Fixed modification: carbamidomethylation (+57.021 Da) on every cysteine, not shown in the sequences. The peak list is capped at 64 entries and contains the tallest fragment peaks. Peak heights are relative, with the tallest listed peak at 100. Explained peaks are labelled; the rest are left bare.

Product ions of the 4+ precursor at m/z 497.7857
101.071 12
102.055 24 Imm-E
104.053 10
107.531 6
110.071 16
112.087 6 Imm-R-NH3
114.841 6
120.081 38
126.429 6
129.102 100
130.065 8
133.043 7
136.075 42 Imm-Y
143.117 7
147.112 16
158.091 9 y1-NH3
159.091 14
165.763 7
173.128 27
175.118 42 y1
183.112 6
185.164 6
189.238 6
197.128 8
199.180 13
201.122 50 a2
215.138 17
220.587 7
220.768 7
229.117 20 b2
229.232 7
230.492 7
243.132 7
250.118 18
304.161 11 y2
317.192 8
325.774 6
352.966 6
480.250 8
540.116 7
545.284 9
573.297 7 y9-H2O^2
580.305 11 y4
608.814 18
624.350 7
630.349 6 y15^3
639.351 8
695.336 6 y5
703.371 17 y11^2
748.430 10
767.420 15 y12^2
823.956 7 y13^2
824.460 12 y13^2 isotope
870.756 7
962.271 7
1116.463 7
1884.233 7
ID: VELLKELSRKPDIYER, probability 0.99
Mods: none; Chemical formula: C89H150N24O27; Calculated mass: 1987.1102 Da; Error: +1.7 ppm; Explained intensity: 36%; Taxon: Homo sapiens

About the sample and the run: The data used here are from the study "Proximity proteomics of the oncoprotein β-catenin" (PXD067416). The sample material stems from Homo sapiens. Proteins were cut into peptides with trypsin. The fragmentation method was HCD, and the measurements were made on LTQ Orbitrap Velos.